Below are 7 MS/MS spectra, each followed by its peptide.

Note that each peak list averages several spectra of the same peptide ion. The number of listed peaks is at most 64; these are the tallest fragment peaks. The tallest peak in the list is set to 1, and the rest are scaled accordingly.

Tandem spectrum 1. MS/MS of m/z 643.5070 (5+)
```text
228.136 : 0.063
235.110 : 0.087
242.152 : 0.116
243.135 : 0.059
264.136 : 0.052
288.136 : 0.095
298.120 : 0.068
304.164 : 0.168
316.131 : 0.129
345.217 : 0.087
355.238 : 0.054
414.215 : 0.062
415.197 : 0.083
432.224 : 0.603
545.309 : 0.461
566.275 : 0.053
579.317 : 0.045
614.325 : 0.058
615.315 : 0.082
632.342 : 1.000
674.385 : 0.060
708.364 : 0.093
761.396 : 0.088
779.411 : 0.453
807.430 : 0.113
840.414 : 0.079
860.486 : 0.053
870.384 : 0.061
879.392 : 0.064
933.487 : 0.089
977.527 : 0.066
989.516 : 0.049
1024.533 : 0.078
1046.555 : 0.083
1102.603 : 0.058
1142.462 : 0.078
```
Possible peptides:
  EWLHDSQMDLHDIHIGYSSGIFSLQER	highly likely
Mods: none
Monoisotopic mass: 3212.4985 Da
Bond coverage: 9 of 26
Order not shown by the fragments: E1-W2, L3-H4, D5-D9, L10-H14, I15-I21, E26-R27
Peak identities: [(304.164, "y2"), (432.224, "y3"), (545.309, "y4"), (632.342, "y5"), (779.411, "y6"), (316.131, "b2"), (566.275, "b4"), (1142.462, "b9"), (879.392, "b14^2"), (414.215, "y3-H2O"), (415.197, "y3-NH3"), (614.325, "y5-H2O"), (615.315, "y5-NH3"), (761.396, "y6-H2O"), (298.120, "b2-H2O"), (870.384, "b14-H2O^2"), (288.136, "a2"), (235.110, "int(FS)"), (242.152, "int(LQ)")]

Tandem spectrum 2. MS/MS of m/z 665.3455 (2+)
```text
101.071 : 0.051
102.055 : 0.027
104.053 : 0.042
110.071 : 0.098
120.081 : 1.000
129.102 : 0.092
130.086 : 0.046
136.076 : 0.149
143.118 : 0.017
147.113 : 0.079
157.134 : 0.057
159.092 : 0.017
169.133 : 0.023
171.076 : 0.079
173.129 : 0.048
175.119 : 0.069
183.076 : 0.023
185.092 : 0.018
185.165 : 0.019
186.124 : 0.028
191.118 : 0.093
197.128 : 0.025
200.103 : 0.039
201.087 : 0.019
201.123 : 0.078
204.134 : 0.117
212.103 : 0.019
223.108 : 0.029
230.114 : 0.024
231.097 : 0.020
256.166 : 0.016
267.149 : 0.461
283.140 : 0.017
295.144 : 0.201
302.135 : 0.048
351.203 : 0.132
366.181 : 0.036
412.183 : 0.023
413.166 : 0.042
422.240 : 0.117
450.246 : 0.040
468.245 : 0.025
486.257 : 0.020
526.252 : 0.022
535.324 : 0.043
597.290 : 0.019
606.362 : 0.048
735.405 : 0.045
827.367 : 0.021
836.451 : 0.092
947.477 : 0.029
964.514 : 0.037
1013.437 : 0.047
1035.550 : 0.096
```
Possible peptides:
  FFAQTEALAFGK	almost certain
Mods: none
Monoisotopic mass: 1328.6765 Da
Bond coverage: 10 of 11
Order not shown by the fragments: none
Peak identities: [(147.113, "y1"), (204.134, "y2"), (351.203, "y3"), (422.240, "y4"), (535.324, "y5"), (606.362, "y6"), (735.405, "y7"), (836.451, "y8"), (964.514, "y9"), (1035.550, "y10"), (295.144, "b2"), (366.181, "b3"), (129.102, "y1-H2O"), (130.086, "y1-NH3"), (186.124, "y2-H2O"), (947.477, "y9-NH3"), (267.149, "a2"), (183.076, "int(EA-H2O)"), (200.103, "int(AQ)"), (201.087, "int(EA)"), (212.103, "int(QT-H2O)"), (230.114, "int(QT)"), (231.097, "int(TE)"), (256.166, "int(ALA)"), (302.135, "int(TEA)"), (101.071, "imm. Q"), (102.055, "imm. E"), (120.081, "imm. F")]

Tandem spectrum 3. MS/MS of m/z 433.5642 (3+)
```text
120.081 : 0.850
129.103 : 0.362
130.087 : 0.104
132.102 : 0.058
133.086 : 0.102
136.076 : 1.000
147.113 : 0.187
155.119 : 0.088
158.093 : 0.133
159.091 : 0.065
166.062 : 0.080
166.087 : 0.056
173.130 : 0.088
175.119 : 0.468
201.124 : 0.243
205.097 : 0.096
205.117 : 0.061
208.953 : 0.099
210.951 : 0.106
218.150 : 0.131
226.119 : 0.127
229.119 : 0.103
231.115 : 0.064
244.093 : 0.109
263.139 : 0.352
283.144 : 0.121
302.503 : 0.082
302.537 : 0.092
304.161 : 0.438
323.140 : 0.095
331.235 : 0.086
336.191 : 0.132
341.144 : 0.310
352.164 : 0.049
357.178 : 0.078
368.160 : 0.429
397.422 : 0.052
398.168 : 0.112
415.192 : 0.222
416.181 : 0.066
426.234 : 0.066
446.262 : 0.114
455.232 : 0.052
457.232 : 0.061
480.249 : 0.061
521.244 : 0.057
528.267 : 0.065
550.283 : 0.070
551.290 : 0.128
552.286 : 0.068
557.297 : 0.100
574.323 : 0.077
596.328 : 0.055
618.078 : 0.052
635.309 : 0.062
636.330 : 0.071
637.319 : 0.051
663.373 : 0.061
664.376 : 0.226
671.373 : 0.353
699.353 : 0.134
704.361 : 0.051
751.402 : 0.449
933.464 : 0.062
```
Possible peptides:
  FGYFLPQDLAK	almost certain
Mods: none
Monoisotopic mass: 1297.6707 Da
Bond coverage: 8 of 10
Order not shown by the fragments: F1-G2, F4-L5
Peak identities: [(147.113, "y1"), (218.150, "y2"), (331.235, "y3"), (446.262, "y4"), (574.323, "y5"), (671.373, "y6"), (336.191, "y6^2"), (205.097, "b2"), (368.160, "b3"), (129.103, "y1-H2O"), (130.087, "y1-NH3"), (201.124, "y2-NH3"), (557.297, "y5-NH3"), (341.144, "int(PQD)"), (357.178, "int(QDL)"), (120.081, "imm. F"), (136.076, "imm. Y")]

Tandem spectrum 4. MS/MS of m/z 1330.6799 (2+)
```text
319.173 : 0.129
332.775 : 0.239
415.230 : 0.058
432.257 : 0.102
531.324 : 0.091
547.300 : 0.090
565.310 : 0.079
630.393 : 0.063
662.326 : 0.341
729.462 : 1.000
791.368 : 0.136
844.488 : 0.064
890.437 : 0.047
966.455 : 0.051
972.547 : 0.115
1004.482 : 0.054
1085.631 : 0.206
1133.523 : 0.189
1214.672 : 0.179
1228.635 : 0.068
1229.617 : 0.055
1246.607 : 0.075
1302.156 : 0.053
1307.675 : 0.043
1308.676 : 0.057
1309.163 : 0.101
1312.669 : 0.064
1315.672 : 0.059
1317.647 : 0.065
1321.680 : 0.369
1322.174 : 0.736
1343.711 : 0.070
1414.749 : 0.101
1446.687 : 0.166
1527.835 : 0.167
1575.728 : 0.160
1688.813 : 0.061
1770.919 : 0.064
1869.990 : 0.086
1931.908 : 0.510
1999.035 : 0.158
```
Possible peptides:
  FGSVRDEVNELAEELGADVVVIGSR	almost certain
Mods: none
Monoisotopic mass: 2659.3453 Da
Bond coverage: 18 of 24
Order not shown by the fragments: F1-G2, S3-R5, G16-A17, G23-R25
Peak identities: [(319.173, "y3"), (432.257, "y4"), (531.324, "y5"), (630.393, "y6"), (729.462, "y7"), (844.488, "y8"), (972.547, "y10"), (1085.631, "y11"), (1214.672, "y12"), (1343.711, "y13"), (1414.749, "y14"), (1527.835, "y15"), (1770.919, "y17"), (1869.990, "y18"), (1999.035, "y19"), (1228.635, "y23^2"), (547.300, "b5"), (662.326, "b6"), (791.368, "b7"), (890.437, "b8"), (1004.482, "b9"), (1133.523, "b10"), (1246.607, "b11"), (1317.647, "b12"), (1446.687, "b13"), (1575.728, "b14"), (1688.813, "b15"), (1931.908, "b18"), (966.455, "b18^2"), (415.230, "y4-NH3"), (1321.680, "parent-H2O^2"), (1322.174, "parent-NH3^2")]

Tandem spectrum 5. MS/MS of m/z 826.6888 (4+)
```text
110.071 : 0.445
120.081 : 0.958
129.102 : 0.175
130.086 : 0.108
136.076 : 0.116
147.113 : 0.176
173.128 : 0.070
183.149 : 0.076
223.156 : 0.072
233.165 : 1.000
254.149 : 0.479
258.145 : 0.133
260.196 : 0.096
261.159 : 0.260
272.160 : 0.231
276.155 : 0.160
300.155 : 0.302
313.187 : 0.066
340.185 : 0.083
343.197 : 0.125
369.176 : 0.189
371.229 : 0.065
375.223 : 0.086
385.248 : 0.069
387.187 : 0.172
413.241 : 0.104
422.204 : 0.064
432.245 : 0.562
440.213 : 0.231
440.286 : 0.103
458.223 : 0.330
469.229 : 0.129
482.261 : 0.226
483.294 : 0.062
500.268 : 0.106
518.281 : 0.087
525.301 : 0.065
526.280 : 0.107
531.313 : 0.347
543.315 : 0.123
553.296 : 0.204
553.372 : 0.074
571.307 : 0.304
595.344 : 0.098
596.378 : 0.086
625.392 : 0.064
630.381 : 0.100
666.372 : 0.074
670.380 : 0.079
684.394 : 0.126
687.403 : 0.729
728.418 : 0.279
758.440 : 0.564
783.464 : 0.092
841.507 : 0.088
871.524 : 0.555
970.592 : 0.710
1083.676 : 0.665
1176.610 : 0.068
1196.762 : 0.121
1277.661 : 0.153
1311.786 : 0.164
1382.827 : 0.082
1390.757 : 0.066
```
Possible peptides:
  FILSNGHASM[Oxidation]LLYSLLHLTGYDLPLEELK	highly likely
Mods: oxidation on M10
Monoisotopic mass: 3302.7261 Da
Bond coverage: 8 of 28
Order not shown by the fragments: F1-I2, L3-L18, G20-D22, P24-L25
Peak identities: [(147.113, "y1"), (260.196, "y2"), (518.281, "y4"), (728.418, "y6"), (841.507, "y7"), (1176.610, "y10"), (1277.661, "y11"), (261.159, "b2"), (129.102, "y1-H2O"), (130.086, "y1-NH3"), (371.229, "y3-H2O"), (500.268, "y4-H2O"), (233.165, "a2"), (254.149, "int(LTG-H2O)"), (272.160, "int(LTG)"), (340.185, "int(PLE)"), (469.229, "int(PLEE)"), (110.071, "imm. H"), (120.081, "imm. F"), (136.076, "imm. Y")]

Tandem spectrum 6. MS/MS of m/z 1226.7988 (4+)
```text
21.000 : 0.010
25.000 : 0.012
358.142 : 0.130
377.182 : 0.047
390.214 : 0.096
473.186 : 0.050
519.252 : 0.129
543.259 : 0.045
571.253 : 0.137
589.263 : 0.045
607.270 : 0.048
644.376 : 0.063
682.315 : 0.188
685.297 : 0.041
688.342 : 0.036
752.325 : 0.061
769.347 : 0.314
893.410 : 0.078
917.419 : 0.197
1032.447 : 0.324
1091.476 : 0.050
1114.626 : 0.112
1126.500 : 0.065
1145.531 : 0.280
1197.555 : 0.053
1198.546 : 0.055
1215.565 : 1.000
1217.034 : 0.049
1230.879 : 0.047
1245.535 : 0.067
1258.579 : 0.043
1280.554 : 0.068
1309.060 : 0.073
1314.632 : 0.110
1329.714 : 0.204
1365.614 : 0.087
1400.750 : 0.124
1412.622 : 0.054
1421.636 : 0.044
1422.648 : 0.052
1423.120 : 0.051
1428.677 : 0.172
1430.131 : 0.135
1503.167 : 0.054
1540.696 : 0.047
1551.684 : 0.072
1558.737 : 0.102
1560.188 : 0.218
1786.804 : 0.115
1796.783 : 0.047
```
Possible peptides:
  FQTTEYPTYKHDTSDYGFSYGAGLQFNPMENVALDFSYEQSR	highly likely
Mods: none
Monoisotopic mass: 4903.1660 Da
Bond coverage: 15 of 41
Order not shown by the fragments: F1-T3, T4-E5, Y6-F18, S19-A22, Q25-F26, P28-E30, A33-F36, Q40-R42
Peak identities: [(390.214, "y3"), (519.252, "y4"), (682.315, "y5"), (769.347, "y6"), (1215.565, "y10"), (1314.632, "y11"), (1428.677, "y12"), (893.410, "y15^2"), (377.182, "b3"), (607.270, "b5"), (1091.476, "b18^2"), (1280.554, "b22^2"), (1309.060, "b23^2"), (1365.614, "b24^2"), (1503.167, "b26^2"), (1560.188, "b27^2"), (1198.546, "y10-NH3"), (1540.696, "y13-NH3"), (589.263, "b5-H2O"), (752.325, "b6-H2O"), (1796.783, "b15-H2O"), (1551.684, "b27-NH3^2"), (358.142, "int(PME)"), (571.253, "int(PMENV)")]

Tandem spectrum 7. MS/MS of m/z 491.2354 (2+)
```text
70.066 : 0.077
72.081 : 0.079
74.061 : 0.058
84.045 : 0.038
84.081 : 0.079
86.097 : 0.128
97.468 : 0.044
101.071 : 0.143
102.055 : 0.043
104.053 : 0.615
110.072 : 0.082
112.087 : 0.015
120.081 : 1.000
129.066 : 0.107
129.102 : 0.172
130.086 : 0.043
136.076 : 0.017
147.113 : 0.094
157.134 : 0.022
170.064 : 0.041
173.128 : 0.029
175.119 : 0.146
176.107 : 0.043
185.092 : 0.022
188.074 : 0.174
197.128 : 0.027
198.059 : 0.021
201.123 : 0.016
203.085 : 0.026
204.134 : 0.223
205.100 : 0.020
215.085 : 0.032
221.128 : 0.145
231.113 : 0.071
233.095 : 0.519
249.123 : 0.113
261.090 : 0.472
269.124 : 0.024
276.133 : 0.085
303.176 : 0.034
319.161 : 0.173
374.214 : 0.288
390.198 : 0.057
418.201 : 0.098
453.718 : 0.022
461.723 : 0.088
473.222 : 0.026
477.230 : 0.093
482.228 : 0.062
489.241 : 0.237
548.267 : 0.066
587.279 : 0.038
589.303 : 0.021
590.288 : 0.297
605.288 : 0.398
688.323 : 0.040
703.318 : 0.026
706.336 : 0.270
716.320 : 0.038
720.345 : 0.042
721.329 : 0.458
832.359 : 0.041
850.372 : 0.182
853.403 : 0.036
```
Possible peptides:
  GAFTGASAN[Deamidated]GK	almost certain
Mods: deamidation on N9
Monoisotopic mass: 980.4563 Da
Bond coverage: 9 of 10
Order not shown by the fragments: G1-A2
Peak identities: [(147.113, "y1"), (204.134, "y2"), (319.161, "y3"), (390.198, "y4"), (477.230, "y5"), (548.267, "y6"), (605.288, "y7"), (706.336, "y8"), (853.403, "y9"), (129.066, "b2"), (276.133, "b3"), (129.102, "y1-H2O"), (130.086, "y1-NH3"), (587.279, "y7-H2O"), (688.323, "y8-H2O"), (418.201, "y9-H2O^2"), (453.718, "y10-H2O^2"), (101.071, "a2"), (482.228, "parent-H2O^2"), (74.061, "imm. T"), (84.081, "imm. K-NH3"), (120.081, "imm. F")]

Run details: Derived from Escherichia coli. How were the ions fragmented? By HCD.